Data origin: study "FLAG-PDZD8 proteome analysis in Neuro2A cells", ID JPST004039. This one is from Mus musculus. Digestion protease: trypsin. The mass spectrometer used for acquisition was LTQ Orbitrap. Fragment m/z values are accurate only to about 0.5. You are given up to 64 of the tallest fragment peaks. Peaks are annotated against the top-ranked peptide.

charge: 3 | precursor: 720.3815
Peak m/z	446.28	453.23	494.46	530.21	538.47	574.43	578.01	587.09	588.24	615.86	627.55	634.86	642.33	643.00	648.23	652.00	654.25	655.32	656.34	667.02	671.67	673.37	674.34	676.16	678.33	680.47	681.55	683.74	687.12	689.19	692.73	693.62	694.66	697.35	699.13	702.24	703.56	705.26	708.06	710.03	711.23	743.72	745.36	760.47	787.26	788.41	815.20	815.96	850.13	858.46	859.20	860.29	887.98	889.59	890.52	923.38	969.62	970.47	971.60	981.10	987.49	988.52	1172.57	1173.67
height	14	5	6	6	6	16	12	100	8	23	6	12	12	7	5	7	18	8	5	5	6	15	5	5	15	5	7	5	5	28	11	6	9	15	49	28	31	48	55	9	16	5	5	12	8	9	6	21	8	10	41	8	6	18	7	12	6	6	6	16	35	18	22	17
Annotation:
y11++ or b6 587.09
y13++ 708.06
y13-H2O++ 699.13
y17++ 859.20
b10 987.49
y18+++ 615.86
y11 1172.57
y19+++ 654.25
y8 889.59
y11 M+1 1173.67
y5 574.43
y6 673.37
y4 446.28
y7 760.47
y18++ 923.38
b9 858.46
y8 M+1 890.52
b5 530.21
b10++ 494.46
b8 745.36
Candidate: (+57.02)-AADKSGSALEPSVESVKTGIR
Confidence: more likely than not, 70%
Observed mass: 2158.123 Da